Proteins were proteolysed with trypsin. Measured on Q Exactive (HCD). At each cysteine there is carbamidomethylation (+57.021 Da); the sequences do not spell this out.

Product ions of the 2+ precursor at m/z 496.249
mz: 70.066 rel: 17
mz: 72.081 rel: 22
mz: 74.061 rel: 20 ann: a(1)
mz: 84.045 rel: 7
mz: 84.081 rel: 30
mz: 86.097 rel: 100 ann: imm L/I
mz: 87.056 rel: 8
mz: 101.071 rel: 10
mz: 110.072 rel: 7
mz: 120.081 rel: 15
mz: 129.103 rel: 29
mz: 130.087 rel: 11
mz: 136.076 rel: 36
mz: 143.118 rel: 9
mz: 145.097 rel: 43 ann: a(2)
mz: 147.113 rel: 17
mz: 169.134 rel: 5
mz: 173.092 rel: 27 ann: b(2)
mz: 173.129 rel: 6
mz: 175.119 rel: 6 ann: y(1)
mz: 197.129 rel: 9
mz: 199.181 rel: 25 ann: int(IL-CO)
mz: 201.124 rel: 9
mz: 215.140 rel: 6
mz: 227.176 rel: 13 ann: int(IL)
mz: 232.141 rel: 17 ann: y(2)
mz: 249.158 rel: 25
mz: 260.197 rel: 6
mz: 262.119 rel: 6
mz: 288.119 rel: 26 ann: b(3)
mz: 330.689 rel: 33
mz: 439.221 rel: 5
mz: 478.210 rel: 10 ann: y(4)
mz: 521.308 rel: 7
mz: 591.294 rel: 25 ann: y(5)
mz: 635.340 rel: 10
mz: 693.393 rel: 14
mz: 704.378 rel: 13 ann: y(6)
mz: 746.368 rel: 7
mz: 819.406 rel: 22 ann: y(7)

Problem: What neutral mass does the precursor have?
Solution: 990.483 Da. Working: subtract the proton mass 1.00728 from the m/z, then multiply by 2.

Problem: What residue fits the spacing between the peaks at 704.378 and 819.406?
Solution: The gap amounts to 115.028; the matching residue is aspartate (D) at residue mass 115.027.

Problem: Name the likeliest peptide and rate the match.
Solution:
- TADILMDGR, probability 99%

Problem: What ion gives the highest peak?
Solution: Ion imm L/I is the peak at m/z 86.097: the immonium ion of leucine or isoleucine.

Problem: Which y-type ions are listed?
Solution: y1, y2, y4, y5, y6 and y7.

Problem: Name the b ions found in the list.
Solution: b2 and b3.

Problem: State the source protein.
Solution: Cytidylate kinase (cmk, B0MJ42, Anaerostipes caccae), residues 119 to 127.